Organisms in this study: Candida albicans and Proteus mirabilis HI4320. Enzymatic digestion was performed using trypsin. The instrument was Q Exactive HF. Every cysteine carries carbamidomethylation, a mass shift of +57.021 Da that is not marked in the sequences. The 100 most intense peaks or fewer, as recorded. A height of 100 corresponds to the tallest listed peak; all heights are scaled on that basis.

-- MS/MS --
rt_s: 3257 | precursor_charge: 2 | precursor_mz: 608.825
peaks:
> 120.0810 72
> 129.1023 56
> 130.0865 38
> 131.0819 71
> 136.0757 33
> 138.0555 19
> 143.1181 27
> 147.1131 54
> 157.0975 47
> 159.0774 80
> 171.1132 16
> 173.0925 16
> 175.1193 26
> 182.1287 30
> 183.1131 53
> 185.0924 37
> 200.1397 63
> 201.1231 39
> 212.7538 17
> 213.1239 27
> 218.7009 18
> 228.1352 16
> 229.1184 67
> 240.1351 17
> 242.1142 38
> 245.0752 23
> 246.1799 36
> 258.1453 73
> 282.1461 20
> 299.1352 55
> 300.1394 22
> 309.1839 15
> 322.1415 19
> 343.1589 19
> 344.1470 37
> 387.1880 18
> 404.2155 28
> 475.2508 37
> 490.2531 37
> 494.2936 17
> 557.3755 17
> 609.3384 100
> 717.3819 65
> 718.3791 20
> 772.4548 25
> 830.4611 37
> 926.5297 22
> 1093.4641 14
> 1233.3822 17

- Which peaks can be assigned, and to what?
  y(1)-H2O at 129.1023, y(1)-NH3 at 130.0865, a(2) at 131.0819, y(1) at 147.1131, b(2) at 159.0774, int. GAV at 228.1352, b(3)-H2O at 240.1351, y(2) at 246.1799, b(3) at 258.1453, int. GAVD at 343.1589, int. VDE at 344.1470, b(4) at 387.1880, y(4) at 490.2531, y(7) at 717.3819, y(7) isotope at 718.3791, y(8) at 830.4611

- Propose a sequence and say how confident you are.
  * SAVELGAVDEVK (99%)

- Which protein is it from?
  Protein-glutamate methylesterase/protein-glutamine glutaminase (cheB, B4EYP8, Proteus mirabilis), residues 318 to 329.